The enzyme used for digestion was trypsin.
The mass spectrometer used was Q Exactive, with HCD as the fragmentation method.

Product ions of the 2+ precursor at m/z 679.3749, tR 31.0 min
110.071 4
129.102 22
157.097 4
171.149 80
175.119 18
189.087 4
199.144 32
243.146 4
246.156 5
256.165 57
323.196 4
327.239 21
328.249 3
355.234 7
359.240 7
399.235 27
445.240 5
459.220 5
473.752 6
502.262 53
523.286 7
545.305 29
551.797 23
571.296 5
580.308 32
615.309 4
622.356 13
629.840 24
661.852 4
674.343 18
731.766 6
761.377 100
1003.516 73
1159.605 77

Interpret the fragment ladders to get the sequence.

Precursor m/z 679.3749, charge 2+, neutral mass 1356.735 Da.

Beginning at water plus a proton (19.018), read the y ions from the C-terminus:
y1 175.119: +156.101 = R
y2 246.156: +71.037 = A
y3 359.240: +113.084 = L/I
y? 545.305: +186.065 = a gap that could be W, or A + D, or E + G
y? 674.343: +129.038 = E
y? 761.377: +87.034 = S
y? 1003.516: +242.139 = a gap that could be E + L/I, or K + N
y? 1159.605: +156.089 = a gap that could be R, or G + V
Last y ion to MH+: 198.14 = a gap consistent with V + V

The b-ion series, read from the N-terminus, with a start of 1.007 (one proton):
b2 199.144: +198.137 = a gap consistent with V + V
b3 256.165: +57.021 = G
b4 355.234: +99.069 = V

Result: [198.137 Da]GV[242.139 Da]SE[186.065 Da]LAR, incomplete where a mass is shown. Each L may be isoleucine.

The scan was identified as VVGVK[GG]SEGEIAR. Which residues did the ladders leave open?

VV accounts for the 198.137 gap (calc. 198.137).
K[GG] accounts for the 242.139 gap (calc. 242.138).
GE accounts for the 186.065 gap (calc. 186.064).
Peptide mass: 1356.736 Da (calculated).

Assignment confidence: confident
What each peak is:
internal VG-CO 129.10
internal VG 157.10
a2 171.15
y1 175.12
b2 199.14
y2 246.16
b3 256.17
a4 327.24
b4 355.23
y3 359.24
internal GVK[GG] 399.24
internal K[GG]SE 459.22
y8²⁺ 502.26
y5 545.31
y9²⁺ 551.80
y10-H2O²⁺ 571.30
y10²⁺ 580.31
y11²⁺ 629.84
y6 674.34
y7 761.38
y8 1003.52
y10 1159.61